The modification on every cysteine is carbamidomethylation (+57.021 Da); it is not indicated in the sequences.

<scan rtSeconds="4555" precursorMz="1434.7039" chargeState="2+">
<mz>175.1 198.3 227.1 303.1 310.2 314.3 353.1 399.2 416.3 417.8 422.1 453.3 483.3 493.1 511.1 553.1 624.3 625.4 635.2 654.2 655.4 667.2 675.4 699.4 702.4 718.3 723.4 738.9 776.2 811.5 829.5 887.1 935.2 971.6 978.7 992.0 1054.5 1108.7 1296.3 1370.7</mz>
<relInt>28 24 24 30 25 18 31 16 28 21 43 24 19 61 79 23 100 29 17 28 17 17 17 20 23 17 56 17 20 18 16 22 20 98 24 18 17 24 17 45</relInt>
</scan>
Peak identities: {"b6": 624.3, "y8": 971.6, "b5": 511.1, "b5-18": 493.1, "b7": 723.4, "b4-18": 422.1, "b3": 353.1, "y2": 303.1, "b6 isotope": 625.4, "y3": 416.3, "y5": 654.2, "y1": 175.1, "y4": 553.1, "a5": 483.3, "y3-17": 399.2}
Peptide call: [Gln->pyro-Glu]-QLQSALVETAQANQDAVM[Oxidation]PGYTHLQR
Posterior probability: 90%
Chemical formula: C122H194N36O42S | Monoisotopic mass: 2867.3872 Da | Error: +2.1 ppm | Cleavages seen: 10 of 25 | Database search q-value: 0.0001 | Observed mass: 2867.393 Da | Order taken from the database: Q1-Q3, S4-A5, E8-M18, P19-Y21

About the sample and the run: Organism: Salmonella phage SPN3US. Conditions of this sample: material: cells; medium: M9CA medium with glucose. Protein cleavage by trypsin. Acquisition was done on Orbitrap Fusion Lumos. The fragment scans are low resolution (about ±0.5 m/z).